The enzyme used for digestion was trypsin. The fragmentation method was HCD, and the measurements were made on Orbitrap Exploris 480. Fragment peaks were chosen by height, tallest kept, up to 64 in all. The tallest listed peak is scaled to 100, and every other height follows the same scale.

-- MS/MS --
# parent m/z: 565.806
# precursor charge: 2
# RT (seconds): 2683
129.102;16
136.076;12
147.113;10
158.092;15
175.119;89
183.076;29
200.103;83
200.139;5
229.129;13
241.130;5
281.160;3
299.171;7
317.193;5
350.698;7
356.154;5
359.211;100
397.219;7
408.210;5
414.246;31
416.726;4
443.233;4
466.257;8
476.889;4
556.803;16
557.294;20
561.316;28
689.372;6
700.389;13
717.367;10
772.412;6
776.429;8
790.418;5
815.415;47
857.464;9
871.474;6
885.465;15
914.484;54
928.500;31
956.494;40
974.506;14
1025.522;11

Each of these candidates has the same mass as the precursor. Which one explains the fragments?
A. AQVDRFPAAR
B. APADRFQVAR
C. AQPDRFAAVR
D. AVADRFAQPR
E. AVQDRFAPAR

Answer: A
b and y ions matched in the spectrum: 14 for A, 4 for B, 4 for C, 2 for D and 11 for E.

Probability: 0.99
Labelled peaks: [(359.211, "y_6^2+"), (175.119, "y_1"), (200.103, "b_2"), (914.484, "y_8-17"), (815.415, "y_7-17"), (956.494, "b_9"), (414.246, "y_4"), (928.500, "a_9"), (183.076, "b_2-17"), (561.316, "y_5"), (557.294, "prec-17^2+"), (556.803, "prec-18^2+"), (885.465, "b_8"), (158.092, "y_1-17"), (229.129, "y_2-17"), (700.389, "y_6-17"), (717.367, "b_6"), (857.464, "a_8"), (466.257, "y_8^2+"), (299.171, "b_3"), (350.698, "y_6-17^2+"), (397.219, "y_4-17"), (689.372, "a_6"), (408.210, "y_7-17^2+"), (317.193, "y_3"), (416.726, "y_7^2+"), (443.233, "b_8^2+"), (281.160, "y_5^2+")]